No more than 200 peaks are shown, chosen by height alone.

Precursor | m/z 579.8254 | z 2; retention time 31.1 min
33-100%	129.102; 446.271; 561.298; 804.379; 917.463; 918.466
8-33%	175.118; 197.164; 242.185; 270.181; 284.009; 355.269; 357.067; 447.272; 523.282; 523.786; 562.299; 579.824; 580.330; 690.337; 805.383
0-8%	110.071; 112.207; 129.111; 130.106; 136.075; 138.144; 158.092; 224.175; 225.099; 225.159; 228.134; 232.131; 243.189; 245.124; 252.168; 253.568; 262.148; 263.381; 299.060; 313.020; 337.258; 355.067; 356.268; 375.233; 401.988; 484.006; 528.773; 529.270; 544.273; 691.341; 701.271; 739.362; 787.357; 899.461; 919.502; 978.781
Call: LKLNEN[Deamidated]AISR
Confidence in the match: 99%
Molecular formula: C49H87N15O17; Precursor mass error: -3.6 ppm; Backbone bonds with an ion: 9 of 9; Taxon: Homo sapiens; Observed mass: 1157.636 Da
Interpreted peaks:
* 175.12 = y1
* 262.15 = y2
* 375.23 = y3
* 446.27 = y4
* 561.30 = y5
* 690.34 = y6
* 804.38 = y7
* 917.46 = y8
* 523.28 = y9²⁺
* 242.19 = b2
* 355.27 = b3
* 158.09 = y1-NH3
* 245.12 = y2-NH3
* 544.27 = y5-NH3
* 787.36 = y7-NH3
* 899.46 = y8-H2O
* 224.18 = b2-H2O
* 225.16 = b2-NH3
* 337.26 = b3-H2O
* 579.82 = precursor²⁺
* 228.13 = internal-LN
* 129.11 = R immonium
* 243.19 = b2 13C
* 356.27 = b3 13C
* 447.27 = y4 13C
* 523.79 = y9²⁺ 13C
* 562.30 = y5 13C
* 580.33 = precursor²⁺ 13C
* 691.34 = y6 13C
* 805.38 = y7 13C
* 918.47 = y8 13C

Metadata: Taxon: Homo sapiens. The proteins had been digested by trypsin. Acquired with HCD fragmentation.